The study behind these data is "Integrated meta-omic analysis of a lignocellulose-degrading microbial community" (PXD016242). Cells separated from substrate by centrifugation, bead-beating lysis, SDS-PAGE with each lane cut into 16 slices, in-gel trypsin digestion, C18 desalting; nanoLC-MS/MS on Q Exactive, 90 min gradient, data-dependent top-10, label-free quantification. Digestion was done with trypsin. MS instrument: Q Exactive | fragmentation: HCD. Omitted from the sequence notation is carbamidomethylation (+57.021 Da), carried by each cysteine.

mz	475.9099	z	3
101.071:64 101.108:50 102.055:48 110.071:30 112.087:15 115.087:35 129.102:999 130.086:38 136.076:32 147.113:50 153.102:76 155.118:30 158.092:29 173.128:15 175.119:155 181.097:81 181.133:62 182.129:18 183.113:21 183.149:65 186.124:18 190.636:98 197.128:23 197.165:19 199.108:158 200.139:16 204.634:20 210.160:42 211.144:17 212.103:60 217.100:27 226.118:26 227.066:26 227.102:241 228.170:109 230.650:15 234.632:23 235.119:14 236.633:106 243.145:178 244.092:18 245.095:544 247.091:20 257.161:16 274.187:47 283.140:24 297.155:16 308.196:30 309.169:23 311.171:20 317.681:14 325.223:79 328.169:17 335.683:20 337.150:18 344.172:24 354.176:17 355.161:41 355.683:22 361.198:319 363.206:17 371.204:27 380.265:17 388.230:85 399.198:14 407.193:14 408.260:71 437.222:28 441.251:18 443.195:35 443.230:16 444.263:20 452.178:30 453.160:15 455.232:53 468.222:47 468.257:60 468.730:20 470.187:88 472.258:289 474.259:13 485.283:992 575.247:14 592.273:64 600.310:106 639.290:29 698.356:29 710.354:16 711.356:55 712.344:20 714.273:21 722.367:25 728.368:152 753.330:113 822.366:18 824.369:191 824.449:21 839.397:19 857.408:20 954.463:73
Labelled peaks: [(175.119, "y1 +R"), (274.187, "y2 +V"), (388.230, "y3 +N"), (485.283, "y4 +P"), (243.145, "y4 2+"), (600.310, "y5 +D"), (728.368, "y6 +Q"), (857.408, "y7 +E"), (954.463, "y8 +P"), (228.170, "b2 +KV"), (325.223, "b3 +P"), (472.258, "b4 +M[Oxidation]"), (236.633, "b4 2+"), (698.356, "b6 +PE"), (158.092, "y1-NH3"), (257.161, "y2-NH3"), (371.204, "y3-NH3"), (468.257, "y4-NH3"), (234.632, "y4-NH3 2+"), (710.354, "y6-H2O"), (355.683, "y6-H2O 2+"), (839.397, "y7-H2O"), (468.730, "y8-H2O 2+"), (210.160, "b2-H2O"), (211.144, "b2-NH3"), (308.196, "b3-NH3"), (408.260, "b4-CH4SO"), (455.232, "b4-NH3"), (101.108, "a1"), (444.263, "a4"), (311.171, "PNV internal"), (337.150, "PEQ-H2O internal"), (355.161, "PEQ internal"), (470.187, "PEQD internal"), (714.273, "PM[Oxidation]PEQD internal"), (101.071, "Q immonium"), (102.055, "E immonium"), (112.087, "R-NH3 immonium")]
Sequence: KVPM[Oxidation]PEQDPNVR
Conf.: 0.99
Modifications: oxidation on M4 | Chemical formula: C60H100N18O20S | Mass error: -0.2 ppm | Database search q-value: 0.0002 | Protein: Glutamate synthase (NADPH), homotetrameric (Cthe_0372, A3DCD1) | Observed mass: 1424.708 Da | Stretches of unproven order: K1-V2
Apparently also in the isolation window: KANYDWR/2 at m/z 476.74, with b2 200.139, y2 361.198, b5 592.273, y4 639.290, y5 753.330, y6 824.369